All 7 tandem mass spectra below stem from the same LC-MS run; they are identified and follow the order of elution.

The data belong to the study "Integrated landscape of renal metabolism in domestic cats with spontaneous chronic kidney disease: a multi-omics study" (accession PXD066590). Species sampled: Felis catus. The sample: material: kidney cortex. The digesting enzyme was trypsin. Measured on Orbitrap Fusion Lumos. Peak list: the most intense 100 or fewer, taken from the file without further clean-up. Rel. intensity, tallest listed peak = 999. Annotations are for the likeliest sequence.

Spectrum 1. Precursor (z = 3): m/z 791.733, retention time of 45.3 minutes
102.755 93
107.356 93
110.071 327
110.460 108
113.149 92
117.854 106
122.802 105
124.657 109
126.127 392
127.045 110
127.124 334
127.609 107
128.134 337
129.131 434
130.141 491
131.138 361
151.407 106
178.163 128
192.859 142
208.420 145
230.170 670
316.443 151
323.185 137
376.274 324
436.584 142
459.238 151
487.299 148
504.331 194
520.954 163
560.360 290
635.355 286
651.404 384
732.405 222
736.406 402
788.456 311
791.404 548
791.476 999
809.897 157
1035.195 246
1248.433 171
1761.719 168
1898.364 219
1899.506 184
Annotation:
* 376.274 = y1 +K[TMT6plex]
* 504.331 = y2 +Q
* 651.404 = y3 +F
* 788.456 = y4 +H
* 635.355 = b3 +[TMT6plex]-YLE
* 736.406 = b4 +T
* 487.299 = y2-NH3
* 110.071 = imm. H
* 230.170 = whole tag
* 126.127 = reporter ion
* 127.124 = reporter ion
* 128.134 = reporter ion
* 129.131 = reporter ion
* 130.141 = reporter ion
* 131.138 = reporter ion
Suggested sequence: [TMT6plex]-YLETPGDENEHAHFQK[TMT6plex]
Confidence: 0.90
Molecular formula: C100[13C]8H159N25[15N]2O33; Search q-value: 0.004; Stretches of unproven order: Y1-E3, P5-A12

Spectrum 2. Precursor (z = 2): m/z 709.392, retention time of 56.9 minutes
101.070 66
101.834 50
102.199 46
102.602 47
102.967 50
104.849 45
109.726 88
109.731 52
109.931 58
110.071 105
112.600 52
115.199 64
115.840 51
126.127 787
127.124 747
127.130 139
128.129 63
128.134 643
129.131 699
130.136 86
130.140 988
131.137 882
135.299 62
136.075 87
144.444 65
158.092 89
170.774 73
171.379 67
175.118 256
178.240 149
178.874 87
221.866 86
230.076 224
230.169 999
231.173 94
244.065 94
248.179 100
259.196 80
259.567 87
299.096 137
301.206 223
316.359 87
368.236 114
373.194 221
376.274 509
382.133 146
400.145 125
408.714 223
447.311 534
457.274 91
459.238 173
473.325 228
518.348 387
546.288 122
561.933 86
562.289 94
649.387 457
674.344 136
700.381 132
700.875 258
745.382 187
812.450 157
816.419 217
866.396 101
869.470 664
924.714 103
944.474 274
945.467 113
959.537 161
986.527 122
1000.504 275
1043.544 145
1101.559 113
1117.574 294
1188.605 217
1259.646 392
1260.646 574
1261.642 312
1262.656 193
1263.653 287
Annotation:
* 175.118 = y1 +R
* 986.527 = y9
* 1117.574 = y10 +M
* 301.206 = b1 +[TMT6plex]-A
* 546.288 = b3 +MN
* 674.344 = b4 +Q
* 745.382 = b5 +A
* 816.419 = b6 +A
* 944.474 = b7 +Q
* 1043.544 = b8 +V
* 158.092 = y1-NH3
* 457.274 = y4-NH3
* 700.381 = parent-H2O^2+
* 700.875 = parent-NH3^2+
* 101.070 = imm. Q
* 230.169 = whole tag
* 126.127 = reporter ion
* 127.124 = reporter ion
* 127.130 = reporter ion
* 128.129 = reporter ion
* 128.134 = reporter ion
* 129.131 = reporter ion
* 130.136 = reporter ion
* 130.140 = reporter ion
* 131.137 = reporter ion
* 231.173 = whole tag isotope
Suggested sequence: [TMT6plex]-AMNQAAQVLSR
Confidence: 0.99
Molecular formula: C56[13C]4H105N18[15N]O18S; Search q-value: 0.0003; Stretches of unproven order: L9-S10

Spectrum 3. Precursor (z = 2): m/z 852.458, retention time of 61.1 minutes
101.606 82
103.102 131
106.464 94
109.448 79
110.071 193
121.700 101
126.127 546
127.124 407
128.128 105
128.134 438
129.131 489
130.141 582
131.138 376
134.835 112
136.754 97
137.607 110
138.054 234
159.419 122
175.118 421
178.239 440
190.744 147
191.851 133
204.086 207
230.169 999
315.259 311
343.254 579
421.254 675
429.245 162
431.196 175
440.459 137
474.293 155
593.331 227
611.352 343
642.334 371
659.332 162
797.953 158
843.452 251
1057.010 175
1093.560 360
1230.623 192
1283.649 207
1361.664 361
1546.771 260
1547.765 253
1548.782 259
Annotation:
* 175.118 = y1 +R
* 421.254 = y3 +FV
* 1093.560 = y9
* 1230.623 = y10 +H
* 1361.664 = y11 +M
* 343.254 = b1 +[TMT6plex]-L
* 474.293 = b2 +M
* 611.352 = b3 +H
* 1283.649 = b9
* 642.334 = b9^2+
* 315.259 = a1
* 843.452 = parent-H2O^2+
* 110.071 = imm. H
* 230.169 = whole tag
* 126.127 = reporter ion
* 127.124 = reporter ion
* 128.128 = reporter ion
* 128.134 = reporter ion
* 129.131 = reporter ion
* 130.141 = reporter ion
* 131.138 = reporter ion
Suggested sequence: [TMT6plex]-LMHTQQTVDFVR
Confidence: 0.90
Molecular formula: C72[13C]4H123N20[15N]O21S; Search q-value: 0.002; Stretches of unproven order: T4-D9, F10-V11

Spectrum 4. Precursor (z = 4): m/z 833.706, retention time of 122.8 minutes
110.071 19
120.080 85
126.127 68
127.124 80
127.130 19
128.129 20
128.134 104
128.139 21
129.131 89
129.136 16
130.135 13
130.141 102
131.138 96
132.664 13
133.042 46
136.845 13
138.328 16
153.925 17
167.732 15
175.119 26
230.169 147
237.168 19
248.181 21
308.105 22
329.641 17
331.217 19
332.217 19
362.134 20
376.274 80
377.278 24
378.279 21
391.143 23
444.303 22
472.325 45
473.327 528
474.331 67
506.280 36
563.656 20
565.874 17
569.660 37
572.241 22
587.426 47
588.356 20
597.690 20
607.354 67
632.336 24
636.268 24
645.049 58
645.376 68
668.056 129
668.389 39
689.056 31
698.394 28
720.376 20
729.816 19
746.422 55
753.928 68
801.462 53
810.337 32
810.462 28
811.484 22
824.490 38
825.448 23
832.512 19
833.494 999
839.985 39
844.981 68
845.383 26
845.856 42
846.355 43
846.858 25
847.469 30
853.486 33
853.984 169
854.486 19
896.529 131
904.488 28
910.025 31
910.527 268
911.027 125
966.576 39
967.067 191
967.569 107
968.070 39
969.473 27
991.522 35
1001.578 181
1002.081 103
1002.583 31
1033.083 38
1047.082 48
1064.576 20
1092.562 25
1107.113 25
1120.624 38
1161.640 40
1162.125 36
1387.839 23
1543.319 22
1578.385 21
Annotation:
* 376.274 = y1 +K[TMT6plex]
* 473.327 = y2 +P
* 237.168 = y2^2+
* 588.356 = y3 +D
* 746.422 = y5 +TG
* 847.469 = y6 +T
* 904.488 = y7 +G
* 991.522 = y8 +S
* 1092.562 = y9 +T
* 587.426 = b1 +[TMT6plex]-K[TMT6plex]
* 753.928 = b9^2+
* 810.462 = b10^2+ +L
* 853.984 = b11^2+ +S
* 569.660 = b11^3+
* 910.527 = b12^2+ +I
* 607.354 = b12^3+
* 967.067 = b13^2+ +I
* 645.049 = b13^3+
* 1047.082 = b14^2+ +C[Carbamidomethyl]
* 698.394 = b14^3+
* 1120.624 = b15^2+ +F
* 801.462 = b10-H2O^2+
* 844.981 = b11-H2O^2+
* 1162.125 = b16-H2O^2+
* 308.105 = C[Carbamidomethyl]F internal
* 120.080 = imm. F
* 133.042 = imm. C(cam)
* 230.169 = whole tag
* 126.127 = reporter ion
* 127.124 = reporter ion
* 127.130 = reporter ion
* 128.129 = reporter ion
* 128.134 = reporter ion
* 128.139 = reporter ion
* 129.131 = reporter ion
* 129.136 = reporter ion
* 130.135 = reporter ion
* 130.141 = reporter ion
* 131.138 = reporter ion
* 377.278 = y1 isotope
* 474.331 = y2 isotope
* 854.486 = b11^2+ isotope
* 911.027 = b12^2+ isotope
* 967.569 = b13^2+ isotope
* 968.070 = b13^2+ 2nd isotope
Suggested sequence: [TMT6plex]-K[TMT6plex]PMPPRPEDLSIIC[Carbamidomethyl]FTSGTTGDPK[TMT6plex]
Confidence: 0.99
Molecular formula: C139[13C]12H246N33[15N]3O43S2; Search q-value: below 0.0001; Stretches of unproven order: P2-D9, T20-G21

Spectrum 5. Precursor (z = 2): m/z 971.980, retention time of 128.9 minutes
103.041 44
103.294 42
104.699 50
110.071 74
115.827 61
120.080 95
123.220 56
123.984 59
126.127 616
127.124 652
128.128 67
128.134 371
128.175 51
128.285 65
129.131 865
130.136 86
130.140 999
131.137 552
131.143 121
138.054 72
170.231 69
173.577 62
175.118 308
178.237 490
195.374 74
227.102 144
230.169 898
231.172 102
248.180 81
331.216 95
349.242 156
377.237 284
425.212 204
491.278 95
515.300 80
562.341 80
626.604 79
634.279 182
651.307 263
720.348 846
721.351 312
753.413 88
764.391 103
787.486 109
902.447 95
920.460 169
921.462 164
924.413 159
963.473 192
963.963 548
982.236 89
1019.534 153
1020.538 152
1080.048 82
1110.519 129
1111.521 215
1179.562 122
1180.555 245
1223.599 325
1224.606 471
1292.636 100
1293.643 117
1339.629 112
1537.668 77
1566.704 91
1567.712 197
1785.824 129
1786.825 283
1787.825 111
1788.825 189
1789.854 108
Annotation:
* 175.118 = y1 +R
* 425.212 = y3 +YS
* 651.307 = y5 +PE
* 764.391 = y6 +L
* 924.413 = y7 +C[Carbamidomethyl]
* 1110.519 = y9 +SV
* 1223.599 = y10 +L
* 1566.704 = y13 +NND
* 377.237 = b1 +[TMT6plex]-F
* 491.278 = b2 +N
* 720.348 = b4 +ND
* 920.460 = b6 +LS
* 1019.534 = b7 +V
* 1179.562 = b8 +C[Carbamidomethyl]
* 1292.636 = b9 +L
* 634.279 = y5-NH3
* 902.447 = b6-H2O
* 349.242 = a1
* 227.102 = PE internal
* 120.080 = imm. F
* 230.169 = whole tag
* 126.127 = reporter ion
* 127.124 = reporter ion
* 128.128 = reporter ion
* 128.134 = reporter ion
* 129.131 = reporter ion
* 130.136 = reporter ion
* 130.140 = reporter ion
* 131.137 = reporter ion
* 131.143 = reporter ion
* 231.172 = whole tag isotope
* 721.351 = b4 isotope
* 921.462 = b6 isotope
* 1020.538 = b7 isotope
* 1224.606 = y10 isotope
* 1293.643 = b9 isotope
Suggested sequence: [TMT6plex]-FNNDLSVC[Carbamidomethyl]LPEYSR
Confidence: 0.99
Molecular formula: C82[13C]4H132N21[15N]O27S; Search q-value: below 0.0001; Stretches of unproven order: N3-D4, P10-E11, Y12-S13

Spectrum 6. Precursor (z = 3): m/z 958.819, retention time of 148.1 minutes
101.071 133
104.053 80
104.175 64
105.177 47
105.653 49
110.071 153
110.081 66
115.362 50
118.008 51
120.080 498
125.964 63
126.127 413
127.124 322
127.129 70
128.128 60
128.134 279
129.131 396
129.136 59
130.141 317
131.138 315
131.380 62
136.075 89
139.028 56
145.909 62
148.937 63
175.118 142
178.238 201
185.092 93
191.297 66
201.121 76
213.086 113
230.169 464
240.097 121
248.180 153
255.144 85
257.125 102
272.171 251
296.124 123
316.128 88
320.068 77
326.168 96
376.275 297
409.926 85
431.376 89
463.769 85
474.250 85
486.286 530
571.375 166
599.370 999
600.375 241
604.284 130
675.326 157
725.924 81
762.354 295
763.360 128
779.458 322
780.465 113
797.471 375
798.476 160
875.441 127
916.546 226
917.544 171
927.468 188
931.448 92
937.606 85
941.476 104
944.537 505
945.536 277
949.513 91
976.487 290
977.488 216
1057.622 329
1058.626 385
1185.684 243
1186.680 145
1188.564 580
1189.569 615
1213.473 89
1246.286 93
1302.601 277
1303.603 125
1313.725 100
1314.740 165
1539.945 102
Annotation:
* 175.118 = y1 +R
* 272.171 = y2 +P
* 604.284 = y5 +MSN
* 675.326 = y6 +A
* 762.354 = y7 +S
* 875.441 = y8 +L
* 976.487 = y9 +T
* 1188.564 = y11 +PD
* 1302.601 = y12 +N
* 486.286 = b2 +[TMT6plex]-QQ
* 599.370 = b3 +L
* 797.471 = b5 +PT
* 944.537 = b6 +F
* 1057.622 = b7 +L
* 1185.684 = b8 +Q
* 1313.725 = b9 +Q
* 255.144 = y2-NH3
* 779.458 = b5-H2O
* 571.375 = a3
* 916.546 = a6
* 185.092 = PD-CO internal
* 201.121 = LS internal
* 213.086 = PD internal
* 257.125 = QQ internal
* 101.071 = imm. Q
* 104.053 = imm. M
* 120.080 = imm. F
* 230.169 = whole tag
* 126.127 = reporter ion
* 127.124 = reporter ion
* 127.129 = reporter ion
* 128.128 = reporter ion
* 128.134 = reporter ion
* 129.131 = reporter ion
* 129.136 = reporter ion
* 130.141 = reporter ion
* 131.138 = reporter ion
* 600.375 = b3 isotope
* 763.360 = y7 isotope
* 780.465 = b5-H2O isotope
* 798.476 = b5 isotope
* 917.544 = a6 isotope
* 945.536 = b6 isotope
* 977.488 = y9 isotope
* 1058.626 = b7 isotope
* 1186.680 = b8 isotope
* 1189.569 = y11 isotope
* 1303.603 = y12 isotope
Suggested sequence: [TMT6plex]-QQLPTFLQQMQNPDTLSAMSNPR
Confidence: 0.99
Molecular formula: C120[13C]4H201N34[15N]O39S2; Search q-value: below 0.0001; Stretches of unproven order: Q1-Q2, P4-T5, M10-Q11, P13-D14, M19-N21

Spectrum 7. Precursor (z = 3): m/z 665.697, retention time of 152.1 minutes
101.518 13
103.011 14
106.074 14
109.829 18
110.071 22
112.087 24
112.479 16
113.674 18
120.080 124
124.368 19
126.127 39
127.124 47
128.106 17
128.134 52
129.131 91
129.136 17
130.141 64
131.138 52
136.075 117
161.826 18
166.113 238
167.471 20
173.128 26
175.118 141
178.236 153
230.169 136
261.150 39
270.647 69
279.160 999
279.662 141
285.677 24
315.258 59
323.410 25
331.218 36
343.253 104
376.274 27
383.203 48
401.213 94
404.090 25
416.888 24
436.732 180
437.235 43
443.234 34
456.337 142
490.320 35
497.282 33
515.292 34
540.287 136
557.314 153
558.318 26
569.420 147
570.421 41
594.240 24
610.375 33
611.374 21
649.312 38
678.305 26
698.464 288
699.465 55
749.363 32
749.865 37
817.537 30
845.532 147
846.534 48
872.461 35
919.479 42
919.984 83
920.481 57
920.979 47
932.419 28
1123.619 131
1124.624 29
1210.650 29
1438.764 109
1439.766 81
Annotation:
* 175.118 = y1 +R
* 331.218 = y2 +R
* 166.113 = y2^2+
* 557.314 = y4 +PE
* 279.160 = y4^2+
* 872.461 = y7 +SLD
* 436.732 = y7^2+
* 649.312 = y10^2+ +FYD
* 343.253 = b1 +[TMT6plex]-L
* 456.337 = b2 +L
* 569.420 = b3 +I
* 698.464 = b4 +E
* 845.532 = b5 +F
* 1123.619 = b7 +YD
* 1210.650 = b8 +S
* 1438.764 = b10 +LD
* 443.234 = y3-NH3
* 540.287 = y4-NH3
* 270.647 = y4-NH3^2+
* 315.258 = a1
* 817.537 = a5
* 383.203 = PER internal
* 112.087 = imm. R-NH3
* 120.080 = imm. F
* 136.075 = imm. Y
* 230.169 = whole tag
* 126.127 = reporter ion
* 127.124 = reporter ion
* 128.134 = reporter ion
* 129.131 = reporter ion
* 129.136 = reporter ion
* 130.141 = reporter ion
* 131.138 = reporter ion
* 279.662 = y4^2+ isotope
* 437.235 = y7^2+ isotope
* 558.318 = y4 isotope
* 570.421 = b3 isotope
* 699.465 = b4 isotope
* 846.534 = b5 isotope
* 1124.624 = b7 isotope
* 1439.766 = b10 isotope
Suggested sequence: [TMT6plex]-LLIEFYDSLDPERR
Confidence: 0.99
Molecular formula: C88[13C]4H144N21[15N]O27; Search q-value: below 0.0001; Stretches of unproven order: Y6-D7, L9-D10, P11-E12